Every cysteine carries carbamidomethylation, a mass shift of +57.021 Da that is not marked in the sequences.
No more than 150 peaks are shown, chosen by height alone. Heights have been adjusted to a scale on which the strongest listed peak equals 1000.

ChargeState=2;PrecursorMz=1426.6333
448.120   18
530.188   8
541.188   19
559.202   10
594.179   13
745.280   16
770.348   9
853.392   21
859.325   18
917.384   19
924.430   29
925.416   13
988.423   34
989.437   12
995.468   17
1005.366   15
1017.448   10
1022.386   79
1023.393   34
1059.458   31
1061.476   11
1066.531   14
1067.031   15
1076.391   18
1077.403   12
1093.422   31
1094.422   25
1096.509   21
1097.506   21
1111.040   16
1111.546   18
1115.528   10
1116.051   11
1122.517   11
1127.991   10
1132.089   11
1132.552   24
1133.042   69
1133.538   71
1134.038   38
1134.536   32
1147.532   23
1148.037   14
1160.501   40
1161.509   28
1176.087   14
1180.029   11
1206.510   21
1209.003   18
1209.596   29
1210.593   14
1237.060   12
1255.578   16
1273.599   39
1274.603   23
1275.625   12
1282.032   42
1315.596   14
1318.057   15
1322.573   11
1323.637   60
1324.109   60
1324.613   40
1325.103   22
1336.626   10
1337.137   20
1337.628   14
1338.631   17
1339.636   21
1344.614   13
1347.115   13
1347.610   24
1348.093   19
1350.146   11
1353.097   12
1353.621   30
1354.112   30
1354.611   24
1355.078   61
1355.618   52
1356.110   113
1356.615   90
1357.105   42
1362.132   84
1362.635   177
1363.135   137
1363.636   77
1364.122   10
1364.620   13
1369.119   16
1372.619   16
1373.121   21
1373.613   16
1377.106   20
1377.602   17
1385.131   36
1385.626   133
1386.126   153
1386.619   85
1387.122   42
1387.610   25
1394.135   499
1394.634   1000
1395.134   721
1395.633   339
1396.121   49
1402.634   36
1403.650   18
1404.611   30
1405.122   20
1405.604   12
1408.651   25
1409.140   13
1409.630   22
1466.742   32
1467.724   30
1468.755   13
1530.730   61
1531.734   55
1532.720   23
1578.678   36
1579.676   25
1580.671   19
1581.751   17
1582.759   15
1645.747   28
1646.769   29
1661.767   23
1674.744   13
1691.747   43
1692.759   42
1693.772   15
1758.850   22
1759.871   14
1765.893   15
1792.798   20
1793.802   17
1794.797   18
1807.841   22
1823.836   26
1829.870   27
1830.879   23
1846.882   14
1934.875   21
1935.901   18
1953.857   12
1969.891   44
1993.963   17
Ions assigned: 770.348 is y6 | 917.384 is y7 | 988.423 is y8 | 1059.458 is y9 | 1160.501 is y10 | 1273.599 is y11 | 1402.634 is y12 | 1530.730 is y13 | 1645.747 is y14 | 1758.850 is y15 | 1829.870 is y16 | 1369.119 is y23²⁺ | 1318.057 is b22²⁺ | 853.392 is y7-CH4SO | 924.430 is y8-CH4SO | 995.468 is y9-CH4SO | 1096.509 is y10-CH4SO | 1209.596 is y11-CH4SO | 1255.578 is y11-H2O | 1338.631 is y12-CH4SO | 1385.626 is y12-NH3 | 1581.751 is y14-CH4SO | 1005.366 is b8-H2O | 1076.391 is b9-H2O | 1674.744 is b14-H2O | 1394.634 is precursor-CH4SO²⁺ | 1077.403 is b9-H2O 13C | 1097.506 is y10-CH4SO 13C | 1161.509 is y10 13C | 1210.593 is y11-CH4SO 13C | 1274.603 is y11 13C | 1339.636 is y12-CH4SO 13C | 1386.619 is y12-NH3 13C | 1387.610 is y12-NH3 13C2 | 1395.134 is precursor-CH4SO²⁺ 13C | 1395.633 is precursor-CH4SO²⁺ 13C2 | 1531.734 is y13 13C | 1582.759 is y14-CH4SO 13C | 1830.879 is y16 13C
Match: DNSNEWNYALDKELTAAM(ox)M(ox)QNYAK
Match confidence: 90%
Formula: C121H182N32O44S2; Theoretical neutral mass: 2851.2429 Da; Error: +3.2 ppm; Share of listed intensity explained: 46%; Bond coverage: 13 of 23; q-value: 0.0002

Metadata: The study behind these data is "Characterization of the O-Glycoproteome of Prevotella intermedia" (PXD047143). Sample origin: Prevotella intermedia ATCC 25611 = DSM 20706. Recorded for this sample: strain: ATCC 25611. The digestion used trypsin. The mass spectrometer used for acquisition was Orbitrap Fusion Lumos.